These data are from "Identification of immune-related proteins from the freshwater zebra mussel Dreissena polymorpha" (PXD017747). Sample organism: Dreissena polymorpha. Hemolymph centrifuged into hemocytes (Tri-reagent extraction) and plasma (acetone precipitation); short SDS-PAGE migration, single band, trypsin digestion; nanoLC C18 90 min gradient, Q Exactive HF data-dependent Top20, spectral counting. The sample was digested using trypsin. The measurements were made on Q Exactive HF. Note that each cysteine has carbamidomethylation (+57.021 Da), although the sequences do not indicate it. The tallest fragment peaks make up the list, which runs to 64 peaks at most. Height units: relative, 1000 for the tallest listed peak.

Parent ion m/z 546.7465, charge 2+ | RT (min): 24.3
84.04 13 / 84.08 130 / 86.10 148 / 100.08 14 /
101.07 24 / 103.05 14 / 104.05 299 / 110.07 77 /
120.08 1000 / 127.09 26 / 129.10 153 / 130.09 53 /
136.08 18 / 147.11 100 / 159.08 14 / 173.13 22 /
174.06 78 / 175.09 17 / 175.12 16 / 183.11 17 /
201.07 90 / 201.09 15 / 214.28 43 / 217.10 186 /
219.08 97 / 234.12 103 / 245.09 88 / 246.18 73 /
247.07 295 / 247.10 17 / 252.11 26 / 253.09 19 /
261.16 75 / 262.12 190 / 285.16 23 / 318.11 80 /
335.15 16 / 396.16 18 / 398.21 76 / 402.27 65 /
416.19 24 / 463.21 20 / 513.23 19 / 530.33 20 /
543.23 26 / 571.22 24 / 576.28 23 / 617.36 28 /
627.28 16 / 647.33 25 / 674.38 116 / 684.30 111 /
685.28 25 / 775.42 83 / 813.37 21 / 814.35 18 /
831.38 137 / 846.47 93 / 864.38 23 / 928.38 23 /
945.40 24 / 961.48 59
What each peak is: 147.11 is y1 | 261.16 is y2 | 398.21 is y3 | 513.23 is y4 | 627.28 is y5 | 684.30 is y6 | 831.38 is y7 | 416.19 is y7 2+ | 945.40 is y8 | 262.12 is b2 | 129.10 is y1-H2O | 130.09 is y1-NH3 | 813.37 is y7-H2O | 814.35 is y7-NH3 | 245.09 is b2-NH3 | 928.38 is b8-H2O | 234.12 is a2 | 252.11 is int. HN | 253.09 is int. DH | 84.08 is immonium K-NH3 | 110.07 is immonium H | 120.08 is immonium F
Peptide: FNFGNDHNK
Confidence: 99%
Modified residues: none; Molecular formula: C48H65N15O15; Precursor error: -0.0 ppm; Bond coverage: 8 of 8; From protein: Galectin (DPMN_087444, A0A9D4KST6); Organism: Dreissena polymorpha
Probable co-eluting peptide: MDATGSQGVVK (2+), giving 246.18 is y2 | 247.07 is b2 | 318.11 is b3 | 402.27 is y4 | 530.33 is y5 | 617.36 is y6 | 674.38 is y7 | 846.47 is y9